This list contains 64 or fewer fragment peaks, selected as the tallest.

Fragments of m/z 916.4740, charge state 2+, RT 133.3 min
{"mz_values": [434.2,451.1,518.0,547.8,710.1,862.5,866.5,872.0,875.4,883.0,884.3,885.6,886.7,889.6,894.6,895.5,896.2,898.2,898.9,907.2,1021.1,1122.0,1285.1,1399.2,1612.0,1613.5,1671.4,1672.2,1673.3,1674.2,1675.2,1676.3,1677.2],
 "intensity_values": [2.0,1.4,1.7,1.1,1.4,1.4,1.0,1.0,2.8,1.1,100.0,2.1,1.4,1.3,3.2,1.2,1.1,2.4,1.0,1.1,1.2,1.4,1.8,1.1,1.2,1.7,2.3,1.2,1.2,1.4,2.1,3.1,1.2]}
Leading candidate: (tmtpro)-EIYTLM(ox)NELTER (confidence 0.90)
Calculated monoisotopic mass: 1830.9358 Da; Precursor error: -1.3 ppm; Explained intensity: 0%; Backbone bonds with an ion: 0 of 11; Measured neutral mass: 1830.933 Da; Residues whose order the peaks leave open: E1-R12
Identified fragments: -

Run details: Sample source (organism): Bacillus phage SPO1. Infected lysate plus ligand (200 µM) heated 48–58 °C; soluble fraction reduced, alkylated, precipitated, trypsin/LysC digested, TMTpro 16-plex labelled, pooled, high-pH fractionated (6); Orbitrap Eclipse with FAIMS, 180-min nanoLC, SPS-MS3 quantification. Sample conditions: material: phage-infected cell lysate; extract: soluble protein after heat treatment (PISA); multiplexed conditions: buffer control, 3′3′-cGAMP 200 µM, 3′3′-cGG 200 µM; heat gradient 48–58 °C. The sample was digested using trypsin. Instrument: Orbitrap Eclipse, CID. MS2 resolution: low (0.5 m/z tolerance).